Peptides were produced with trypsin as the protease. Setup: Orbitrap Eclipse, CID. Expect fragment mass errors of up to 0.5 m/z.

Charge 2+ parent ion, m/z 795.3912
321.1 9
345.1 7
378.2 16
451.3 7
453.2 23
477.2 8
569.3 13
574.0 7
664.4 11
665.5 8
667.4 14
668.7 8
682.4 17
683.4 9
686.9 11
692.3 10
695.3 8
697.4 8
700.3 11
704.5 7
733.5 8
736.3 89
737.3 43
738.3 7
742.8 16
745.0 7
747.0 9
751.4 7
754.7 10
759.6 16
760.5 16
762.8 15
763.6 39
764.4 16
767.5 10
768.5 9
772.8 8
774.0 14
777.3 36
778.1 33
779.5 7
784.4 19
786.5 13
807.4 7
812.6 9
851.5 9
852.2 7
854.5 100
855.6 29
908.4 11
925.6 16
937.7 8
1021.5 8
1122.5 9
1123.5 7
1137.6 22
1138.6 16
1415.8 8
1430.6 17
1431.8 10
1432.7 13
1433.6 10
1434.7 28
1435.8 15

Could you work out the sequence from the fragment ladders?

Since the precursor at m/z 795.3912 has charge 2+, its neutral mass is 1588.768 Da.

y-ion series, C-terminus onward, starting at 19.018 (water plus a proton):
y? 453.2: +434.2 = an unresolved gap
y? 736.3: +283.1 = a gap that fits P + W (order open)
y? 851.5: +115.2 = D
y? 908.4: +56.9 = G
y? 1021.5: +113.1 = L/I
y? 1122.5: +101.0 = T
Interval from the last y ion to the full peptide (MH+): 467.3 = Y with the terminal +304.21

From the N-terminus, the b series, with one proton (1.007) as its origin:
b2 569.3: +568.3 = a gap that fits T + Y, after taking off the terminal +304.21 (order open)
b3 682.4: +113.1 = L/I
b5 854.5: +172.1 = a gap that fits A + T, or D + G (order open)
b6 925.6: +71.1 = A
b8 1137.6: +212.0 = a gap that fits D + P, or L/I + V (order open)
b10 1415.8: +278.2 = a gap that fits D + Y, or F + M, or M + M(+15.99) (order open)
MH+ minus water minus the last b ion: 156.0 = R

Reading, N- to C-terminus: (+304.21)-YTLGDA<gap 212.0><gap 278.2>R (unresolved stretches are given as masses). L stands for leucine or isoleucine, which have the same mass.

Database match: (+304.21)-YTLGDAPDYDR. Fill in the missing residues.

The gap of 212.0 is PD, calculated 212.080.
The gap of 278.2 is YD, calculated 278.090.
Total: 1588.769 Da calculated, 1588.768 Da from the precursor.

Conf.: 0.99
Explained peaks: 453.2 = y(3); 736.3 = y(6); 851.5 = y(7); 908.4 = y(8); 1021.5 = y(9); 1122.5 = y(10); 569.3 = b(2); 682.4 = b(3); 854.5 = b(5); 925.6 = b(6); 1137.6 = b(8); 1415.8 = b(10); 664.4 = b(3)-H2O; 786.5 = parent-H2O++; 683.4 = b(3) isotope; 737.3 = y(6) isotope; 855.6 = b(5) isotope; 1123.5 = y(10) isotope; 1138.6 = b(8) isotope